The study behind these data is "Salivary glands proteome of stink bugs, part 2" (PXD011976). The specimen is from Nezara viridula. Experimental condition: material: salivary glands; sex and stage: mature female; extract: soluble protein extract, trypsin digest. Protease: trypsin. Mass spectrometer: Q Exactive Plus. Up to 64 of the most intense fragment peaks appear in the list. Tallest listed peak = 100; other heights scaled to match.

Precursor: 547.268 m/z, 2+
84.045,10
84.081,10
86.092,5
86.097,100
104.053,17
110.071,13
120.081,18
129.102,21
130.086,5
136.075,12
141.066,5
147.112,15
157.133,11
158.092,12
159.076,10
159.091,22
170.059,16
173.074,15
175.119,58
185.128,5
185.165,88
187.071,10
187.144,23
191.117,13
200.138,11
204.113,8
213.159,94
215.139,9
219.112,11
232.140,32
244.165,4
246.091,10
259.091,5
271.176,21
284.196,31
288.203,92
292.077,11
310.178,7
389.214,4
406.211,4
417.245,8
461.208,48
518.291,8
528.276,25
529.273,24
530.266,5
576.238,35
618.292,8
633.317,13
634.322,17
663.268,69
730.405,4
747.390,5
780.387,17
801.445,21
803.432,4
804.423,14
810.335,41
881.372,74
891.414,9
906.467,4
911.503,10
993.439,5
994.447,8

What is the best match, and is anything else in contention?
* VLAFSN[Deamidated]GGDGR, 99%

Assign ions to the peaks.
imm L/I 86.097
b2 213.159
a2 185.165
y9 881.372
y7 663.268
y1 175.119
y5 461.208
y8 810.335
y6 576.238
y2 232.140
b3 284.196
imm F 120.081
b6 633.317
internal AF-CO 191.117
y1-NH3 158.092
internal AF 219.112
internal LA-CO 157.133
y10 994.447
b5 518.291
internal LA 185.128

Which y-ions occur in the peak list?
y1, y2, y5, y6, y7, y8, y9 and y10.

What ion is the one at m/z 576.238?
The peak at m/z 576.238 is assigned to y6, which represents the last 6 residues (NGGDGR), charge 1+.